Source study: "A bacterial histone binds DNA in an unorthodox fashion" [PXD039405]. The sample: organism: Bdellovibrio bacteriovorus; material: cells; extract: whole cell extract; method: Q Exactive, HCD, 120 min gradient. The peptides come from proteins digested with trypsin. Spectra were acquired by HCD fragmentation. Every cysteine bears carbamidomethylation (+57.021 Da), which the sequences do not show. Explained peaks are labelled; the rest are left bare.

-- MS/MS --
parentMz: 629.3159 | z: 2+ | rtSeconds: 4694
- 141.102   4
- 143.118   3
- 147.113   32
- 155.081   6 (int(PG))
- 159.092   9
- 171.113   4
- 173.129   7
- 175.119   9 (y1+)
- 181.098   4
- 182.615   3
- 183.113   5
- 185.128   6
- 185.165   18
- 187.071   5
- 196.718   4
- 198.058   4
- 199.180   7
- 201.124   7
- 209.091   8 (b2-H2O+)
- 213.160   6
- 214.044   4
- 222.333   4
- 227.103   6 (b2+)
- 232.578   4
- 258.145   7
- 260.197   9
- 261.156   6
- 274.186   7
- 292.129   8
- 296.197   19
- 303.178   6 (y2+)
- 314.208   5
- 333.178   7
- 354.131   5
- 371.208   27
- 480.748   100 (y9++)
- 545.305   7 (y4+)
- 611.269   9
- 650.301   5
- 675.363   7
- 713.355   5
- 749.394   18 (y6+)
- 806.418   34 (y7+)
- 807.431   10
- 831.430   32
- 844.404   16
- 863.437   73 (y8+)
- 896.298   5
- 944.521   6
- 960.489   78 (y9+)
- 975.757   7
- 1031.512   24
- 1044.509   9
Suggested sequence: EPAPGGGFELQR, 99%
PTMs: none | Elemental formula: C55H84N16O18 | Theoretical neutral mass: 1256.6149 Da | Precursor error: +1.8 ppm | Share of listed intensity explained: 48% | Observed mass: 1256.617 Da | Residues the ladder does not order: E1-P2, G7-F8, E9-L10